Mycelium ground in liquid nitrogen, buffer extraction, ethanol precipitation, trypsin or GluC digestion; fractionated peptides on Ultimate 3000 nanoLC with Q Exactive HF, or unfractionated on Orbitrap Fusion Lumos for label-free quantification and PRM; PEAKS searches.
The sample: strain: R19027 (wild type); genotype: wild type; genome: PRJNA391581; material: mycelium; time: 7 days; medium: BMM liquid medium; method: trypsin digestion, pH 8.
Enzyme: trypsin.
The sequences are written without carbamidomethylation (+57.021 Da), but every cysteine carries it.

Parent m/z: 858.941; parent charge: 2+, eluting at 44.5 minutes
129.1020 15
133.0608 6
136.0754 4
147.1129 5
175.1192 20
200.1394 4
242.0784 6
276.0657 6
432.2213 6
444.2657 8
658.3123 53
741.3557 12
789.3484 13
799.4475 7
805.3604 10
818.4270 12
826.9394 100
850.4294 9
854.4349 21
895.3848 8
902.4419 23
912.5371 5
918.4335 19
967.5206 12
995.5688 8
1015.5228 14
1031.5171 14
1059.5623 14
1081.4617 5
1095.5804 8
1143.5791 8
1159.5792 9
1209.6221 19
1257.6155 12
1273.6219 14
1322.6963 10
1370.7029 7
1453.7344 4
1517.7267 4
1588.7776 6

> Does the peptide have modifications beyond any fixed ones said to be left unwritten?
Yes, as follows: oxidation on M9.

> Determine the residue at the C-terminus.
Arginine, written R.

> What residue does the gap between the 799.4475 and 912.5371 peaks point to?
The observed gap, 113.0896, agrees with the residue mass of leucine or isoleucine (L/I), 113.0841.

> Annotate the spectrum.
175.1192: y1 +R, 432.2213: y4 +AAD, 658.3123: y6 +PE, 805.3604: y7 +M[Oxidation], 918.4335: y8 +L, 1031.5171: y9 +I, 1159.5792: y10 +Q, 1273.6219: y11 +N, 1517.7267: y13 +ML, 1588.7776: y14 +A, 200.1394: b2 +KA, 444.2657: b4 +ML, 799.4475: b7 +NQI, 912.5371: b8 +L, 1059.5623: b9 +M[Oxidation], 741.3557: y7-CH4SO, 854.4349: y8-CH4SO, 967.5206: y9-CH4SO, 1095.5804: y10-CH4SO, 1209.6221: y11-CH4SO, 995.5688: b9-CH4SO, 826.9394: parent-CH4SO^2, 850.4294: parent-NH3^2

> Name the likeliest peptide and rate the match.
KAMLNQILM[Oxidation]PEAADR (99%)

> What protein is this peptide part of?
Uncharacterized protein (SMACR_09066, A0A8S9A332), residues 55 to 69.

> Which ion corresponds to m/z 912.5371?
That's b8 at m/z 912.5371, in other words the first 8 residues (KAMLNQIL), charge 1+.